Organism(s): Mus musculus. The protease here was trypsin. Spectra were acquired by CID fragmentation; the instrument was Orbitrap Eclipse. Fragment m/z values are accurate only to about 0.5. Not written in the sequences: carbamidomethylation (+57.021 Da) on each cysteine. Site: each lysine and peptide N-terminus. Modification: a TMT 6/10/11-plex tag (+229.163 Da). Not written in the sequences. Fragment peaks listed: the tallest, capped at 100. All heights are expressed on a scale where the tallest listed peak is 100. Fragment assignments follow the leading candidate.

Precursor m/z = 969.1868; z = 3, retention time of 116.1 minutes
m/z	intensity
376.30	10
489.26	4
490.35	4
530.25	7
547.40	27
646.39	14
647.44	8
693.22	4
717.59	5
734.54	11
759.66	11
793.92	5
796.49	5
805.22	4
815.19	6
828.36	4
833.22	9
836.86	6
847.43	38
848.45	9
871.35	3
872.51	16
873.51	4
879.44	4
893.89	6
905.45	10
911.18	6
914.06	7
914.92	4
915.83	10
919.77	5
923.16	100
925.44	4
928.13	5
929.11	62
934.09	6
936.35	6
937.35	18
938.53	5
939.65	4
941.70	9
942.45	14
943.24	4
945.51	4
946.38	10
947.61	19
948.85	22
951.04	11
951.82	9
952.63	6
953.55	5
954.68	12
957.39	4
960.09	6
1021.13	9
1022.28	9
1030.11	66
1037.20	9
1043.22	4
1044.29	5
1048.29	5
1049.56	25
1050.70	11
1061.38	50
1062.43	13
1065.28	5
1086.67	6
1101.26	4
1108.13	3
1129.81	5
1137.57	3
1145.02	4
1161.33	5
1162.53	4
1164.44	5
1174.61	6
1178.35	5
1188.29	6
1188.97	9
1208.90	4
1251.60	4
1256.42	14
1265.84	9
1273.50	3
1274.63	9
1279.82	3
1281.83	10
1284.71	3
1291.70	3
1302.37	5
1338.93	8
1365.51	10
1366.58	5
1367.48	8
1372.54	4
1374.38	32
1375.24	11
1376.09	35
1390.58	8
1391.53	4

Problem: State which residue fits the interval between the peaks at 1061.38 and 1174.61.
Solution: That is a gap of 113.23, so it matches leucine or isoleucine (L/I) (residue mass 113.08).

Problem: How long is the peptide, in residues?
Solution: 23 amino acid residues.

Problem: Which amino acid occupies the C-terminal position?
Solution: Lysine, i.e. K.

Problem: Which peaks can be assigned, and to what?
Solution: 376.30: y1 | 489.26: y2 | 530.25: b3 | 734.54: y5 | 833.22: b6 | 847.43: y6 | 848.45: y6 13C | 923.16: y15^2+ | 929.11: b15^2+ | 945.51: y7-NH3 | 946.38: b7 | 1021.13: b17-H2O^2+ | 1030.11: b17^2+ | 1037.20: y17^2+ | 1049.56: y8 | 1050.70: y8 13C | 1061.38: b8 | 1062.43: b8 13C | 1086.67: b18^2+ | 1145.02: y19^2+ | 1164.44: y9 | 1174.61: b9 | 1188.97: y20^2+ | 1265.84: b22^2+ | 1274.63: a10 | 1281.83: y22^2+

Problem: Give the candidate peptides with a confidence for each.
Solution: NGESSELDLQGIRIDSDISGTLK (prob. 0.99)

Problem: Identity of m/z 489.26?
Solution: Assignment for m/z 489.26: y2, i.e. the last 2 residues (LK), charge 1+.